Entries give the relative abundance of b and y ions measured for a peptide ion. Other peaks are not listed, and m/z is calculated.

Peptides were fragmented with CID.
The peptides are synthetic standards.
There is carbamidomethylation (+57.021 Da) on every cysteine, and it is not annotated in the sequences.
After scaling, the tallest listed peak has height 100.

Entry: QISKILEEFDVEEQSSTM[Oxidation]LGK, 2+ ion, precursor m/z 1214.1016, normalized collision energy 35
1125.509 (100) <y10>;
1224.578 (67) <y11>;
1486.673 (66) <y13>;
996.467 (57) <y9>;
1615.716 (56) <y14>;
1339.605 (56) <y12>;
1093.530 (41) <y19++>;
1857.842 (40) <y16>;
1744.758 (36) <y15>;
739.365 (32) <y7>;
867.424 (28) <y8>;
1302.694 (26) <b11>;
1088.599 (21) <b9>;
1431.737 (20) <b12>;
1203.626 (17) <b10>;
812.488 (15) <b7>;
1970.926 (15) <y17>;
652.333 (14) <y6>;
1050.014 (14) <y18++>;
1141.049 (14) <b20++>;
1112.538 (10) <b19++>;
565.301 (10) <y5>;
941.530 (10) <b8>;
1560.779 (9) <b13>;
1688.838 (7) <b14>;
683.445 (7) <b6>;
464.254 (7) <y4>;
457.277 (6) <b4>;
985.967 (5) <y17++>;
1775.870 (4) <b15>;
1055.996 (4) <b18++>;
929.425 (4) <y16++>;
570.361 (3) <b5>;
808.361 (3) <y14++>;
982.478 (2) <b17++>;
1963.949 (2) <b17>;
888.439 (2) <b15++>;
716.372 (2) <b12++>;
1862.902 (2) <b16>;
931.955 (2) <b16++>;
563.258 (1) <y10++>;
670.306 (1) <y12++>;
602.316 (1) <b10++>

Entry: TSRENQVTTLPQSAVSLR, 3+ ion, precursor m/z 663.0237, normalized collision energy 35
857.484 (100) <y8>;
565.794 (32) <b10++>;
429.246 (30) <y8++>;
1130.580 (12) <b10>;
806.918 (9) <b15++>;
509.252 (8) <b9++>;
632.373 (7) <y6>;
375.235 (7) <y3>;
474.231 (6) <b4>;
474.303 (6) <y4>;
757.384 (6) <b14++>;
757.420 (6) <y14++>;
545.341 (4) <y5>;
485.788 (4) <y9++>;
586.835 (4) <y11++>;
815.401 (3) <b7>;
970.568 (3) <y9>;
1017.496 (3) <b9>;
1071.616 (3) <y10>;
850.434 (3) <b16++>;
458.728 (3) <b8++>;
1172.663 (3) <y11>;
760.431 (3) <y7>;
721.865 (2) <b13++>;
614.320 (2) <b11++>;
716.332 (2) <b6>;
408.204 (2) <b7++>;
636.370 (2) <y12++>;
916.448 (2) <b8>;
906.976 (2) <b17++>;
536.311 (1) <y10++>;
588.274 (1) <b5>;
288.203 (1) <y2>;
678.349 (1) <b12++>;
380.719 (1) <y7++>;
700.399 (1) <y13++>;
345.188 (1) <b3>;
943.508 (1) <y17++>;
1227.633 (1) <b11>;
1271.732 (1) <y12>;
273.174 (1) <y5++>;
188.121 (1) <y3++>

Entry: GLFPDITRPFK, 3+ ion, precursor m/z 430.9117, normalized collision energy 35
560.811 (100) <y9++>;
487.277 (21) <y8++>;
171.113 (7) <b2>;
318.181 (5) <b3>;
617.353 (3) <y10++>;
415.234 (1) <b4>;
274.171 (1) <y4++>;
381.237 (1) <y6++>;
643.345 (1) <b6>;
391.234 (1) <y3>;
438.751 (1) <y7++>;
324.695 (1) <y5++>;
648.383 (1) <y5>;
547.335 (1) <y4>;
530.261 (1) <b5>;
147.113 (1) <y1>;
499.277 (1) <b9++>;
294.181 (1) <y2>;
761.467 (1) <y6>;
900.494 (1) <b8>;
744.393 (1) <b7>;
196.121 (1) <y3++>;
997.547 (1) <b9>

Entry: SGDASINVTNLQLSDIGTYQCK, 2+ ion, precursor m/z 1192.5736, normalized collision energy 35
756.334 (100) <y6>;
1071.478 (78) <y9>;
1640.795 (77) <y14>;
1072.527 (66) <b11>;
1312.620 (57) <y11>;
1313.670 (49) <b13>;
984.445 (44) <y8>;
869.419 (42) <y7>;
1539.747 (35) <y13>;
1184.562 (34) <y10>;
1853.906 (33) <y16>;
1628.813 (32) <b16>;
1425.704 (30) <y12>;
744.352 (20) <b8>;
1515.729 (19) <b15>;
870.435 (19) <y15++>;
598.265 (16) <y4>;
1739.863 (16) <y15>;
699.313 (14) <y5>;
845.400 (10) <b9>;
1400.702 (9) <b14>;
1027.515 (8) <y18++>;
1786.882 (8) <b18>;
959.443 (7) <b10>;
1949.945 (7) <b19>;
1149.057 (6) <y21++>;
435.202 (6) <y3>;
1685.834 (6) <b17>;
1063.033 (5) <y19++>;
418.157 (4) <b5>;
531.241 (4) <b6>;
1200.585 (4) <b12>;
645.284 (4) <b7>;
1966.990 (3) <y17>;
1120.547 (2) <y20++>;
656.814 (1) <y11++>;
713.356 (1) <y12++>

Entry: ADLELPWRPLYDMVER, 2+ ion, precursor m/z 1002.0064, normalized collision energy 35
908.974 (100) <y14++>;
787.911 (30) <y12++>;
1469.742 (16) <b12>;
534.270 (16) <y4>;
852.432 (8) <y13++>;
1022.498 (8) <y8>;
731.369 (7) <y11++>;
981.515 (4) <b8>;
1828.894 (3) <b15>;
966.488 (2) <y15++>;
812.361 (1) <y6>;
649.297 (1) <y5>;
1354.715 (1) <b11>;
1699.851 (1) <b14>;
825.414 (1) <b7>;
429.198 (1) <b4>;
850.429 (1) <b14++>;
542.282 (1) <b5>;
1461.731 (1) <y11>;
511.752 (1) <y8++>;
682.843 (1) <y10++>;
925.445 (1) <y7>;
735.375 (1) <b12++>;
596.330 (1) <b10++>;
589.803 (1) <y9++>;
1600.783 (1) <b13>;
1078.568 (1) <b9>;
1191.652 (1) <b10>;
300.155 (1) <b3>;
1364.678 (1) <y10>;
639.335 (1) <b6>;
677.861 (1) <b11++>;
539.788 (1) <b9++>;
1178.599 (1) <y9>;
304.162 (1) <y2>;
1574.815 (1) <y12>

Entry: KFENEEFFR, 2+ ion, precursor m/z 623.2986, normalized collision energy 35
1117.495 (100) <y8>;
970.427 (67) <y7>;
841.384 (45) <y6>;
598.298 (24) <y4>;
469.256 (23) <y3>;
727.341 (14) <y5>;
777.341 (8) <b6>;
276.171 (7) <b2>;
405.213 (7) <b3>;
1071.478 (6) <b8>;
322.187 (6) <y2>;
924.410 (5) <b7>;
559.251 (5) <y8++>;
648.299 (4) <b5>;
519.256 (2) <b4>;
260.132 (1) <b4++>;
421.196 (1) <y6++>;
175.119 (1) <y1>;
389.174 (1) <b6++>;
364.174 (1) <y5++>

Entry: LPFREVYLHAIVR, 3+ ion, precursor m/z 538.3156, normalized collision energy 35
458.309 (100) <y4>;
595.367 (55) <y5>;
509.790 (54) <b8++>;
750.428 (48) <y12++>;
578.319 (47) <b9++>;
298.187 (41) <y5++>;
1018.572 (39) <b8>;
485.795 (30) <y8++>;
701.901 (30) <y11++>;
453.248 (27) <b7++>;
387.271 (26) <y3>;
905.488 (25) <b7>;
708.452 (21) <y6>;
871.515 (21) <y7>;
742.425 (19) <b6>;
643.356 (19) <b5>;
670.380 (16) <b11++>;
613.838 (16) <b10++>;
175.119 (12) <y1>;
354.729 (10) <y6++>;
514.314 (9) <b4>;
628.367 (8) <y10++>;
358.213 (8) <b3>;
274.187 (7) <y2>;
322.182 (7) <b5++>;
550.317 (6) <y9++>;
211.144 (5) <b2>;
194.139 (1) <y3++>;
1255.727 (1) <y10>;
1099.626 (1) <y9>